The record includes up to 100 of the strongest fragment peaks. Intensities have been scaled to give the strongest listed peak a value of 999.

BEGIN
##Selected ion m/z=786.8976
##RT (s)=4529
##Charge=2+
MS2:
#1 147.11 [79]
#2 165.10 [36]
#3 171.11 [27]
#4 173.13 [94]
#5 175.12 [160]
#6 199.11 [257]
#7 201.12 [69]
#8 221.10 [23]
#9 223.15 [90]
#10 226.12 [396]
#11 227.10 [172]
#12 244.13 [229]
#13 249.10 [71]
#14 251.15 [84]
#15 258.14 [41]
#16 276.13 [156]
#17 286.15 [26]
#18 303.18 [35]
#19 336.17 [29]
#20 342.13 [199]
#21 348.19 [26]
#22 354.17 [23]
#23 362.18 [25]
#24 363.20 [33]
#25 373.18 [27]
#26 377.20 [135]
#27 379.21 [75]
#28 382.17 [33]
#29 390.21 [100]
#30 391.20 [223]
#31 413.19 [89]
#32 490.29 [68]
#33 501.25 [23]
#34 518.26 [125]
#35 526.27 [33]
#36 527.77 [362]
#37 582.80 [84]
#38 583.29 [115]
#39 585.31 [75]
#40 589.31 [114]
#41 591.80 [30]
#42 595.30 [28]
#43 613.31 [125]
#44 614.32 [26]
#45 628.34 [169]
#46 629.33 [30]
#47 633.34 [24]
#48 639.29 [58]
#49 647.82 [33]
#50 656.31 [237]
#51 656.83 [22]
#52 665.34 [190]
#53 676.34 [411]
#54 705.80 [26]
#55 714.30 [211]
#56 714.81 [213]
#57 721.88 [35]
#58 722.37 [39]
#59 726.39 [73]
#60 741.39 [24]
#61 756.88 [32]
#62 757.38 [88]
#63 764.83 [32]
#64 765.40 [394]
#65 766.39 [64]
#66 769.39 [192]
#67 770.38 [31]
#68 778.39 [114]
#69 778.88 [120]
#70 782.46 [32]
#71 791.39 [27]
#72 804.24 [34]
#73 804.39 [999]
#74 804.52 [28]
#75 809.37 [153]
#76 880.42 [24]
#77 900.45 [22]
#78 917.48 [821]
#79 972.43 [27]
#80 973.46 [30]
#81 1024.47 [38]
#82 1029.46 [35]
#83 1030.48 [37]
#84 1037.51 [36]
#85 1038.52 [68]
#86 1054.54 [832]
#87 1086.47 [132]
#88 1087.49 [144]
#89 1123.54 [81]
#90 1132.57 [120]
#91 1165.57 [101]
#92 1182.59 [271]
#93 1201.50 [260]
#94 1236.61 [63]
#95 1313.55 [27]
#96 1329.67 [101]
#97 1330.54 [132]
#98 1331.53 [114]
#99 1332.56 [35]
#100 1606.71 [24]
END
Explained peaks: 175.12 -> y1 +R, 303.18 -> y2 +Q, 390.21 -> y3 +S, 518.26 -> y4 +Q, 589.31 -> y5 +A, 676.34 -> y6 +S, 804.39 -> y7 +Q, 917.48 -> y8 +I, 1054.54 -> y9 +H, 527.77 -> y9++, 1182.59 -> y10 +Q, 591.80 -> y10++, 1329.67 -> y11 +F, 665.34 -> y11++, 721.88 -> y12++ +I, 244.13 -> b2 +[Carbamyl]-SI, 391.20 -> b3 +F, 656.31 -> b5 +QH, 769.39 -> b6 +I, 286.15 -> y2-NH3, 900.45 -> y8-NH3, 582.80 -> y10-H2O++, 226.12 -> b2-H2O, 501.25 -> b4-H2O, 639.29 -> b5-NH3, 880.42 -> b7-NH3, 1037.51 -> b9-H2O, 1165.57 -> b10-H2O, 583.29 -> b10-H2O++, 363.20 -> a3, 223.15 -> int HI-CO, 251.15 -> int HI, 276.13 -> int FQ, 379.21 -> int QHI, 413.19 -> int FQH
Assignment: [Carbamyl]-SIFQHIQSAQSQR 0.85
PTMs: carbamylation on the N-terminus; Precursor error: +0.1 ppm; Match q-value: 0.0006

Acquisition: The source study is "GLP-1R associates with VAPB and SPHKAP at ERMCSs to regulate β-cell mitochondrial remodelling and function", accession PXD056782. The sample analysed here came from Rattus norvegicus. Sample details: material: beta cell line (insulinoma cells); extract: anti-FLAG co-immunoprecipitate, on-bead tryptic digest. Proteins were subjected to digestion with trypsin. Recorded with HCD fragmentation (instrument: Q Exactive).